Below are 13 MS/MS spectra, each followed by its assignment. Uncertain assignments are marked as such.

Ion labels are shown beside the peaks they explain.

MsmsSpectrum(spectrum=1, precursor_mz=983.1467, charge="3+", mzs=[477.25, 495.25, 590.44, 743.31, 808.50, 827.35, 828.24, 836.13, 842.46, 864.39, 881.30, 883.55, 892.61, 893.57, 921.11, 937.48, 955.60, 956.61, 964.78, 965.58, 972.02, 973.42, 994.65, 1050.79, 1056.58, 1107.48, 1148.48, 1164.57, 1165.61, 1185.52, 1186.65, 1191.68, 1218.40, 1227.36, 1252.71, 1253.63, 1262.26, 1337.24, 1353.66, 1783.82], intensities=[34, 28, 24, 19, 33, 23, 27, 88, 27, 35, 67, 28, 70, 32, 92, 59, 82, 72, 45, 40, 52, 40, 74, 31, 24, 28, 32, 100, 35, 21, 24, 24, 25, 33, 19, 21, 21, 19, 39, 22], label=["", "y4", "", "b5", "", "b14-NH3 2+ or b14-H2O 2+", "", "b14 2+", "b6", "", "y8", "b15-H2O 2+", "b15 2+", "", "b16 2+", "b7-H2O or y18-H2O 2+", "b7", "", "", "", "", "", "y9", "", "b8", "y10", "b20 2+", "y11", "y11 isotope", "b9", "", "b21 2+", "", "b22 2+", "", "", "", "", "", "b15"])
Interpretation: [Carbamidomethyl]-HWTNFVITENANDAIGILNNSASFNK, probability 65%; alternatively H[Carbamidomethyl]WTNFVITENANDAIGILNNSASFNK, probability 5%
Too few site-determining ions to place the modification firmly.

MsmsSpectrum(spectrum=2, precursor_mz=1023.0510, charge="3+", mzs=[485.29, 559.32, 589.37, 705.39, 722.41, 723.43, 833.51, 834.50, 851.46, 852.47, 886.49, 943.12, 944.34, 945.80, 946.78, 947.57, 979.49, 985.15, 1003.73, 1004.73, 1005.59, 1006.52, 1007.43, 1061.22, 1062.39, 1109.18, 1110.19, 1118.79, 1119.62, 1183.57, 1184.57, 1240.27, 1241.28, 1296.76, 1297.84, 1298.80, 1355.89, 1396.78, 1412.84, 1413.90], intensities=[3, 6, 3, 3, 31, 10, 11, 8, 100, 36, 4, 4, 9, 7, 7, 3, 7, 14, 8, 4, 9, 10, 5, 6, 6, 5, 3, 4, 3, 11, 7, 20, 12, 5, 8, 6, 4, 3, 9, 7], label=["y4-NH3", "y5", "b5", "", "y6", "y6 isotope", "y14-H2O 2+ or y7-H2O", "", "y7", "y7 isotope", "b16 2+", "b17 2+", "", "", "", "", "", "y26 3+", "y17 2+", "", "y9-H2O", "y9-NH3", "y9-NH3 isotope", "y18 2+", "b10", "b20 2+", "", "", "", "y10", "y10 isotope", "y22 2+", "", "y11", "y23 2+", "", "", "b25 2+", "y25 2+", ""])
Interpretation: DKDDDGGEDDDANC[Carbamidomethyl]NLIC[Carbamidomethyl]GDEYGPETR with a sodium ion in place of a proton (+21.982 Da) (unlocalised), probability 90%

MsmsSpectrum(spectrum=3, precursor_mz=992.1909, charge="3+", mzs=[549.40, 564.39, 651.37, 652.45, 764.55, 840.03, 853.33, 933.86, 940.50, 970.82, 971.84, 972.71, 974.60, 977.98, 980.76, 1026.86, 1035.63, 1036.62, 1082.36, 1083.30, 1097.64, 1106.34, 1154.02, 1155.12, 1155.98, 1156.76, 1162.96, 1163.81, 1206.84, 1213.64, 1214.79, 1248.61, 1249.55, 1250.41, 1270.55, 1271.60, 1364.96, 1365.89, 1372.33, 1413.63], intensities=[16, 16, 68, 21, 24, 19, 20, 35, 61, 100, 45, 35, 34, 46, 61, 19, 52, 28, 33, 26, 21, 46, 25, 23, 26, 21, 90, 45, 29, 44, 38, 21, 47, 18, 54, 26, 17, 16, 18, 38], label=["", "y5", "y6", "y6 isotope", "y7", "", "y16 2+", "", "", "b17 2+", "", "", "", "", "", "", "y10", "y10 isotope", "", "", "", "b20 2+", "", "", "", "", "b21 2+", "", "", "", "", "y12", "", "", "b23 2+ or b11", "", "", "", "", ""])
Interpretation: TELADKVTK[Carbamyl]LQVELDNVTGLLSQSDSK, probability 25%; alternatively TELADK[Carbamyl]VTKLQVELDNVTGLLSQSDSK, probability 5%; alternatively [Carbamyl]-TELADKVTKLQVELDNVTGLLSQSDSK, probability 5%
Too few site-determining ions to place the modification firmly.

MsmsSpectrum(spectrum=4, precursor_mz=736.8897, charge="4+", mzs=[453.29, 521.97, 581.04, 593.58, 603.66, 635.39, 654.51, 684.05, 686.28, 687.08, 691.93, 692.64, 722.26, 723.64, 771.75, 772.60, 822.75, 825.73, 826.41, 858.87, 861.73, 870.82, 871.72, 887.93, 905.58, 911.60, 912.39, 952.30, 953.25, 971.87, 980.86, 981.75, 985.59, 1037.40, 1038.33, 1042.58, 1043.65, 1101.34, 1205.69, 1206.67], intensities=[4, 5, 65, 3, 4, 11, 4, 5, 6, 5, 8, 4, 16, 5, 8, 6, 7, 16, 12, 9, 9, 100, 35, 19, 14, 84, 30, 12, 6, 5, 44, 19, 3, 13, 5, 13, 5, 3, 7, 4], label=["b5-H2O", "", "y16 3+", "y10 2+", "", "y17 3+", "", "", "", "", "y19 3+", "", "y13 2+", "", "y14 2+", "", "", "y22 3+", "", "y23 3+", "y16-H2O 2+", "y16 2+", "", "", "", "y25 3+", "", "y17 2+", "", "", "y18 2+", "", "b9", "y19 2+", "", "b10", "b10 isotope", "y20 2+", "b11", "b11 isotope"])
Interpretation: NVASVC[Carbamidomethyl]LQIGYPTVASVPHSIIN[Deamidated]GYKR, probability 90%

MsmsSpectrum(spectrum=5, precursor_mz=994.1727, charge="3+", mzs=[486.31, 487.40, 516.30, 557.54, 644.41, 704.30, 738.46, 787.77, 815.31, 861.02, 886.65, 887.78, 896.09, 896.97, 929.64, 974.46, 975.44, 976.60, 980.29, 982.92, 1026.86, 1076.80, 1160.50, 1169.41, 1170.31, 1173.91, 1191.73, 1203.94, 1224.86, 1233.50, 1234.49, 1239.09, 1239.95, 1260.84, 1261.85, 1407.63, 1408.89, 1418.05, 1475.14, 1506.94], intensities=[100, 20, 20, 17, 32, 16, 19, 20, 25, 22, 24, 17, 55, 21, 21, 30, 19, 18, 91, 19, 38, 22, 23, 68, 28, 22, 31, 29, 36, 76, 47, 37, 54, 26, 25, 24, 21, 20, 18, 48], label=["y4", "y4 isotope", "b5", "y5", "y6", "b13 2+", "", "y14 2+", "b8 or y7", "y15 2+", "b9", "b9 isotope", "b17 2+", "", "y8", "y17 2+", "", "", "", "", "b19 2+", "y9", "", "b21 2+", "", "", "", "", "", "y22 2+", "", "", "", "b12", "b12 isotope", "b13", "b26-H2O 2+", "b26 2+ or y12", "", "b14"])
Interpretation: VEGTEPTTAFNLFVGNLNFNK[Carbamyl]SAPELK, probability 90%

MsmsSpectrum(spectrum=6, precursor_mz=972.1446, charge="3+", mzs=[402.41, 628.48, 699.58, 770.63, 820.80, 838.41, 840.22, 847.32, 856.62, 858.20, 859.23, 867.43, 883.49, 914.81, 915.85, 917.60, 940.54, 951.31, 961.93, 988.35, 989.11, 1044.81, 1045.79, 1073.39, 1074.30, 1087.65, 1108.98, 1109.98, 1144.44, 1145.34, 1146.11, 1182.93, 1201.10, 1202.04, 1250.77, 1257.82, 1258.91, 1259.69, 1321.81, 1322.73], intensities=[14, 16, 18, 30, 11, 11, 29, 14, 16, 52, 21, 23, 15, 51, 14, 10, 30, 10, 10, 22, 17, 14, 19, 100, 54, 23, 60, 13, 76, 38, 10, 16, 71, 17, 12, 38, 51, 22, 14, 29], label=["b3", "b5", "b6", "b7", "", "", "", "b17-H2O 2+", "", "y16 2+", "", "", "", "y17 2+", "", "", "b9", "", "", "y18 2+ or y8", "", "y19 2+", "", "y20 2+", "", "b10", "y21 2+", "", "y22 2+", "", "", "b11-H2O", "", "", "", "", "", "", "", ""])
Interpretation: C[Carbamidomethyl]LQILAAGLFLPGSVGITDPC[Carbamidomethyl]ESGNFR + a sodium ion in place of a proton (+21.982 Da) (site open), probability 40%

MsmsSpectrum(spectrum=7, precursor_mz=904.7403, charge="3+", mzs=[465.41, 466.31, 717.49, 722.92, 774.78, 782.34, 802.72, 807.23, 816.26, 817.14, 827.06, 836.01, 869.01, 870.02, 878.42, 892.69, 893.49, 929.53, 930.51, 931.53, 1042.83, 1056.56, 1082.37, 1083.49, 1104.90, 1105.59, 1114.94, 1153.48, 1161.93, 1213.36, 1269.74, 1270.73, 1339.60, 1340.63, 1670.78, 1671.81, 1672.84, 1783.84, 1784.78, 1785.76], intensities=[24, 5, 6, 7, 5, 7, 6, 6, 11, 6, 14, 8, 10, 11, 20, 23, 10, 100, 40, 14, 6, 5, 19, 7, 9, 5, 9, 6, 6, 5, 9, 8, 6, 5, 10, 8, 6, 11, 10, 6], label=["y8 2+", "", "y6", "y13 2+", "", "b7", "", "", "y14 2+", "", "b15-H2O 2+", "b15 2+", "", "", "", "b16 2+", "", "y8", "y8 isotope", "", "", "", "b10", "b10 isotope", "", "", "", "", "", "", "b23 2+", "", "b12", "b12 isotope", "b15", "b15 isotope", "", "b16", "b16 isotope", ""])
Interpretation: AGYVDFEN[Deamidated]GQWATDDIPDDLNSIR, probability 70%; alternatively AGYVDFENGQ[Deamidated]WATDDIPDDLNSIR, probability 15%
Too few site-determining ions to place the modification firmly.

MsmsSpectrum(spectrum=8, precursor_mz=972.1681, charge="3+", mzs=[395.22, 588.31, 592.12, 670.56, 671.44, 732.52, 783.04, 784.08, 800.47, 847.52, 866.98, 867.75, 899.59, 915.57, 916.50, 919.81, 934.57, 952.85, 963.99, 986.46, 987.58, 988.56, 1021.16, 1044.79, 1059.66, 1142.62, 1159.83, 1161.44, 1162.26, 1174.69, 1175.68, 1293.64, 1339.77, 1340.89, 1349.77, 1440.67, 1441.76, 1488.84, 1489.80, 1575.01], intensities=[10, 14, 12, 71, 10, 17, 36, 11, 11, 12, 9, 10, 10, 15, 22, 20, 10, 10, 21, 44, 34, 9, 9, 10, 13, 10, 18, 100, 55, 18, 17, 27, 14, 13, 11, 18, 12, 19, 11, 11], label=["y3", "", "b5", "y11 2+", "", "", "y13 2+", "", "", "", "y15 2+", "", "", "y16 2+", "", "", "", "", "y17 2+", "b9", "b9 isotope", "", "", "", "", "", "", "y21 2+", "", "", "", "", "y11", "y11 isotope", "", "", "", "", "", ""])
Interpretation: MYSPIPPSLPPPAPQPPLYYPVDGYR as its M+2 isotope, probability 90%

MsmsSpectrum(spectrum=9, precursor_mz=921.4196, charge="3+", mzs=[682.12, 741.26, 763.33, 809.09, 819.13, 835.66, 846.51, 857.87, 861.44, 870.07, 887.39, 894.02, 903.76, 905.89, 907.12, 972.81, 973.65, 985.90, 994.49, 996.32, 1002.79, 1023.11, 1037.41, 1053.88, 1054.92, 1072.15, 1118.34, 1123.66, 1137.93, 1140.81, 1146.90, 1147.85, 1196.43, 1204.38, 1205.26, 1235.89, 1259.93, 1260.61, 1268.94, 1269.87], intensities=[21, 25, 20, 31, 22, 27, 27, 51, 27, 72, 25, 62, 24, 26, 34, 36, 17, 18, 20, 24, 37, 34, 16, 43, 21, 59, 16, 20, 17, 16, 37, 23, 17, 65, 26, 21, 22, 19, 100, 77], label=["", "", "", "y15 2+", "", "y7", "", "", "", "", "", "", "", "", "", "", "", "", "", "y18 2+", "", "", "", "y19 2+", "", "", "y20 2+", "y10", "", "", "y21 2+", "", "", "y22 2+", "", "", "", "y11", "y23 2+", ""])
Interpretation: LLEDGEDFNLGDALDSSNSMQTIQK with a sodium ion in place of a proton (+21.982 Da) (unlocalised), probability 40%

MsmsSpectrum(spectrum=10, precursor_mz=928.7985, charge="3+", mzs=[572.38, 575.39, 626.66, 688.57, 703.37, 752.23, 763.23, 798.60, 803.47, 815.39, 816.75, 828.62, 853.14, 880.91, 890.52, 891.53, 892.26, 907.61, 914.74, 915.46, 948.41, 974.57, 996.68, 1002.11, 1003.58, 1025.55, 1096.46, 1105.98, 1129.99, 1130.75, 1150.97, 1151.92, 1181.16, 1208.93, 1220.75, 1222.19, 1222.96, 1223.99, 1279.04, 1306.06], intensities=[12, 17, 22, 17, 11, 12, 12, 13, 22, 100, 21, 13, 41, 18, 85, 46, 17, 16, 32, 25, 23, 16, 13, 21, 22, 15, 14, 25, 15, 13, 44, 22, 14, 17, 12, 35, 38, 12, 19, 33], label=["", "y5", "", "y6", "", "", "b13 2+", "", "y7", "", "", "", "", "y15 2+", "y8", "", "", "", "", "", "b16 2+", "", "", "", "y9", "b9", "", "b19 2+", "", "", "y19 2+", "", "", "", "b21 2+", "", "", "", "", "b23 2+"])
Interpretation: GISLNPEQWSQLK[Carbamyl]EQISDIDDAVR, probability 20%; alternatively [Carbamyl]-GISLNPEQWSQLKEQISDIDDAVR, probability 5%
Too few site-determining ions to place the modification firmly.

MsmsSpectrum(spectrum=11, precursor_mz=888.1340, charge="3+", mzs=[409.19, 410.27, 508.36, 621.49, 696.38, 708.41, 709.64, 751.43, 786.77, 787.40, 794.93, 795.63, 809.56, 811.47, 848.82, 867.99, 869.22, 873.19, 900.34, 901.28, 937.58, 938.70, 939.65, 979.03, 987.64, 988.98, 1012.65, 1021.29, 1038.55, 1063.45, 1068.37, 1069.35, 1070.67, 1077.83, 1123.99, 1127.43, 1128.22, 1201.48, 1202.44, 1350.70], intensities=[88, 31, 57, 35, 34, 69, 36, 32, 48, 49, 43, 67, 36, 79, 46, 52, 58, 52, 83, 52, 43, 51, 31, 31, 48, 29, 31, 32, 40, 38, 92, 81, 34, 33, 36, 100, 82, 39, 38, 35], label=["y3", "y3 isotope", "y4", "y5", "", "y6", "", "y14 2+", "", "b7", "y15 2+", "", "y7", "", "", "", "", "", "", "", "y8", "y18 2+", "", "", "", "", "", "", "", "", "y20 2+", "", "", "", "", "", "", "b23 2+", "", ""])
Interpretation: [Carbamyl]-GLGQEC[Carbamidomethyl]VLSSSPAVLALQTSLVFSR, probability 90%

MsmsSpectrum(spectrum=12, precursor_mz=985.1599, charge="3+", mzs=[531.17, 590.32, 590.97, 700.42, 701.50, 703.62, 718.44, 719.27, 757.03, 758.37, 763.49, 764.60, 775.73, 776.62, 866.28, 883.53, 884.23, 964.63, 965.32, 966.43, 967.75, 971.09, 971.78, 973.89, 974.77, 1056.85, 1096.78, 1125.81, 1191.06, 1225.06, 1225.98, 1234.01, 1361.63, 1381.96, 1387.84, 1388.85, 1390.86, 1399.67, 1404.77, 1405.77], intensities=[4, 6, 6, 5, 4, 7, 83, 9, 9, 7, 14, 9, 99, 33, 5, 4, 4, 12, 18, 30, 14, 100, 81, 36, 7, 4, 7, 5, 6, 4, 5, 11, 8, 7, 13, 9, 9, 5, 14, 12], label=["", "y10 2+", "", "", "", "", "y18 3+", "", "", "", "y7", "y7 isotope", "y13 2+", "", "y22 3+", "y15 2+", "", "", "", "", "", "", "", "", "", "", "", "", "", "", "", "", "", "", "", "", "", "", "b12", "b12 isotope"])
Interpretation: [Carbamyl]-VTNLSEDTRETDLQELFRPFGSISR, probability 35%

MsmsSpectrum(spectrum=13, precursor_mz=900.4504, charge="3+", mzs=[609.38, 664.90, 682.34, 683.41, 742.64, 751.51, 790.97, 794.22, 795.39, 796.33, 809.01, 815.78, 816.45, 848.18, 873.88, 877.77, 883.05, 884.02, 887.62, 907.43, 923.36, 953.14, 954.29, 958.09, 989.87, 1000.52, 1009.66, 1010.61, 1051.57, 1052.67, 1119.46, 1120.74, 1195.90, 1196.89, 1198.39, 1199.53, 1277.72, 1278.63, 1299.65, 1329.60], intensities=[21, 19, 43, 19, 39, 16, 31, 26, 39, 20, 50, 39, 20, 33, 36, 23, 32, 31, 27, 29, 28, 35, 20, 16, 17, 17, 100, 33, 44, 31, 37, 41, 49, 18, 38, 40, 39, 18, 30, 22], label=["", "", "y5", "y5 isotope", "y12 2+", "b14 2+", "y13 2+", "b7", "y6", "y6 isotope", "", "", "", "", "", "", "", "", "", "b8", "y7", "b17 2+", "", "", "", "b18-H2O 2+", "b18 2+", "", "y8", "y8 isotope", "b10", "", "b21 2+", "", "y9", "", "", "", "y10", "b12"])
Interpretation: [Carbamyl]-IHVQGTDLPDPIATFQQLDQEYK, probability 60%

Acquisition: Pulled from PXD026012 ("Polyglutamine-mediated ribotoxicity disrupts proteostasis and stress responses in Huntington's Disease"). Species listed for the study: Homo sapiens and Mus musculus. Polysome or detergent-resistant aggregate proteins precipitated with methanol-chloroform, reduced, alkylated and trypsin digested in urea. Peptides were separated by nanoLC on a C18 EASY-Spray column and analysed by data-dependent MS/MS on a Q Exactive Plus or Orbitrap Elite. Proteins were digested with trypsin. The fragment scans are low resolution (about ±0.5 m/z).